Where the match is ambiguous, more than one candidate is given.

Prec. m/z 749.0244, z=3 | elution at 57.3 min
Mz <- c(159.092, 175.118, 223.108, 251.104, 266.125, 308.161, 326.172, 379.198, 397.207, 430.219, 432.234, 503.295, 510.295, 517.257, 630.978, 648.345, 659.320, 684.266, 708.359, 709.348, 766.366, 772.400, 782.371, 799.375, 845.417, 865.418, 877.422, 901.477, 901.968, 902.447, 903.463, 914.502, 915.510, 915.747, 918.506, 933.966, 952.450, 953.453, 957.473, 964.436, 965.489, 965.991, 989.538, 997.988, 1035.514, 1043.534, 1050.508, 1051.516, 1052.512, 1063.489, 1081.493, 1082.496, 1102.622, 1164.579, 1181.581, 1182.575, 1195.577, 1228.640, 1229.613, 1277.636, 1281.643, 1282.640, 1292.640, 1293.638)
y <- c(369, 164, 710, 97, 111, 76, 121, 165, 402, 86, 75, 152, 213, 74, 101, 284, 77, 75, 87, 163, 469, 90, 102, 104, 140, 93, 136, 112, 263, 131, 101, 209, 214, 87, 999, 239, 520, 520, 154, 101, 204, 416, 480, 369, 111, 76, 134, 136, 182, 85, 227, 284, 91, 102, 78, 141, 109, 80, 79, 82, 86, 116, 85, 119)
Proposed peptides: no peptide assigned
Precursor neutral mass: 2244.051 Da

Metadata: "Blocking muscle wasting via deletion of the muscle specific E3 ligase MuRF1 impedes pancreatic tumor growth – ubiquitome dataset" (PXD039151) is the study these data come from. Sample origin: Mus musculus. Recorded for this sample: material: tibialis anterior muscle (pooled); extract: diGly (K-ε-GG) ubiquitin remnant peptide enrichment. Digestion was done with trypsin. Data were collected with HCD fragmentation on Orbitrap Fusion Lumos.